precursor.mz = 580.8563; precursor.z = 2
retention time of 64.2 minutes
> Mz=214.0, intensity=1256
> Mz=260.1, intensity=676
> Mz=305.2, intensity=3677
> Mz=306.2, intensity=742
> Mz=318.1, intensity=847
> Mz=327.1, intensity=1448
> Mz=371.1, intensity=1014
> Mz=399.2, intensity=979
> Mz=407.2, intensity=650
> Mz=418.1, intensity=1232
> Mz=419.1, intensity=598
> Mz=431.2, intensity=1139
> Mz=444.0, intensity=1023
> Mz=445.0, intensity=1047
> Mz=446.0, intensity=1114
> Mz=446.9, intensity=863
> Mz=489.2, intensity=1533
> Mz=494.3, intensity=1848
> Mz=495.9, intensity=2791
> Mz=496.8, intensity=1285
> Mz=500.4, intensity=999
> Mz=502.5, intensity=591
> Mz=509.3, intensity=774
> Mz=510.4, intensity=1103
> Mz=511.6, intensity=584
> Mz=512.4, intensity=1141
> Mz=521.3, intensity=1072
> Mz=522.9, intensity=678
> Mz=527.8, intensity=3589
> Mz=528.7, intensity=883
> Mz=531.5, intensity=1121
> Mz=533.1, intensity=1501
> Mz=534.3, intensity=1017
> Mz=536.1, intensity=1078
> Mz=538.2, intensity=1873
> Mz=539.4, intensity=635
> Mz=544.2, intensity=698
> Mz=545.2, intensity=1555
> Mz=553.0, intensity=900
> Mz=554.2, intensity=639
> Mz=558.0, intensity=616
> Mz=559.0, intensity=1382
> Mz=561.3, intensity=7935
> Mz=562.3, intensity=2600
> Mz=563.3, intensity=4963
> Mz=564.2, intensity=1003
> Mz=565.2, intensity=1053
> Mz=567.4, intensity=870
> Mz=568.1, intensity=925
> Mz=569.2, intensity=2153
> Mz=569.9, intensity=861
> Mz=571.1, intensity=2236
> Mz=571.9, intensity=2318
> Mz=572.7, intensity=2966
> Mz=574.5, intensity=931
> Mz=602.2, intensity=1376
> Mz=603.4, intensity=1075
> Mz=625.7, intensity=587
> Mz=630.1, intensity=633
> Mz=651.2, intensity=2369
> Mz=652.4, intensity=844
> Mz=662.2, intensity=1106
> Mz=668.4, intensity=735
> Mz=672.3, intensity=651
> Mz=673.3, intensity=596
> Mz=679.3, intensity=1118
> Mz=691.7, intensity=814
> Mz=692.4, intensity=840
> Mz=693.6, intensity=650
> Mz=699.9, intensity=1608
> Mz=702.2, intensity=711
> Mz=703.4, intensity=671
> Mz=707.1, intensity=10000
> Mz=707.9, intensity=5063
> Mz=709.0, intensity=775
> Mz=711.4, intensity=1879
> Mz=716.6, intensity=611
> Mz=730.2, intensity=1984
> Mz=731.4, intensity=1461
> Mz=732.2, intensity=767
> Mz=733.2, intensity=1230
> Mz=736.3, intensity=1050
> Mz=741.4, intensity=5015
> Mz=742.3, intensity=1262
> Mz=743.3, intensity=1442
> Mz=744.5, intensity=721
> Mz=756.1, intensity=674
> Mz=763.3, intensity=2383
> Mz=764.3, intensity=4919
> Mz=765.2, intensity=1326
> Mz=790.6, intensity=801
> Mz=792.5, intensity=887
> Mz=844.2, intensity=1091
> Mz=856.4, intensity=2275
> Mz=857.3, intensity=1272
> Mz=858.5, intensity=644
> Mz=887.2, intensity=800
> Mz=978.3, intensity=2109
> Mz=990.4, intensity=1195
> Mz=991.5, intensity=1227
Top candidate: VAFLQLAISAK (0.90)
Modified residues: none; Calculated monoisotopic mass: 1159.6965 Da; Precursor mass error: +1.3 ppm; Precursor neutral mass: 1159.698 Da; Residues whose order the peaks leave open: V1-A2, S9-K11
Annotation:
  305.2 y3
  495.9 y9 2+
  571.9 prec-H2O 2+
  856.4 b8
  730.2 y7
  489.2 y5
  743.3 b7
  602.2 y6
  857.3 b8 isotope
  418.1 y4
  990.4 y9
  431.2 b4
  318.1 b3
  744.5 b7 isotope
  672.3 b6

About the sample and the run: Cleaved with trypsin. Precursor fragmentation: CID. Fragment m/z values are accurate only to about 0.5.